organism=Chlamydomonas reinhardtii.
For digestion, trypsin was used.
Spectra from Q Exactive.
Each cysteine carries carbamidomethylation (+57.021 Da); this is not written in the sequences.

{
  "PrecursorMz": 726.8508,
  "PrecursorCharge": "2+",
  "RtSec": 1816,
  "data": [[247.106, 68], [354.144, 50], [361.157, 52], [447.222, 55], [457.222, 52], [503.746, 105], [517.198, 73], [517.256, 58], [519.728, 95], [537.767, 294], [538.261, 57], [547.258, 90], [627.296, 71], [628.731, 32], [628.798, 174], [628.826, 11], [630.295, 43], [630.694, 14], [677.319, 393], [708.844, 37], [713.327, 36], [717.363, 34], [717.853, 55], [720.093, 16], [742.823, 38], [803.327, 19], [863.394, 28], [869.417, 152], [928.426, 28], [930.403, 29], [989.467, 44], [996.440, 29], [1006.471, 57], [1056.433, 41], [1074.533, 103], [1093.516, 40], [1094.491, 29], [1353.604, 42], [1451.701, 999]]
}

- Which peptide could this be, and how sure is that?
  VPYSHELYAMSR
Match probability: 99%

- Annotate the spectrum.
  354.144 = SHE internal | 447.222 = b4 | 503.746 = y8²⁺ | 538.261 = y9-H2O²⁺ | 547.258 = y9²⁺ | 627.296 = y5 | 628.798 = y10²⁺ | 677.319 = y11²⁺ | 713.327 = b6 | 717.853 = precursor-H2O²⁺ | 869.417 = y7 | 989.467 = b8 | 1006.471 = y8 | 1093.516 = y9 | 1353.604 = y11

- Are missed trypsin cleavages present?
  None present.

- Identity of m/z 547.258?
  Ion: y9²⁺. m/z: 547.258. Corresponds to the last 9 residues (SHELYAMSR), charge 2+.

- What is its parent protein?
  Putative NADH:ubiquinone oxidoreductase 12.5 kDa subunit (CHLRE_07g333900v5, Q6V504), residues 8 to 19.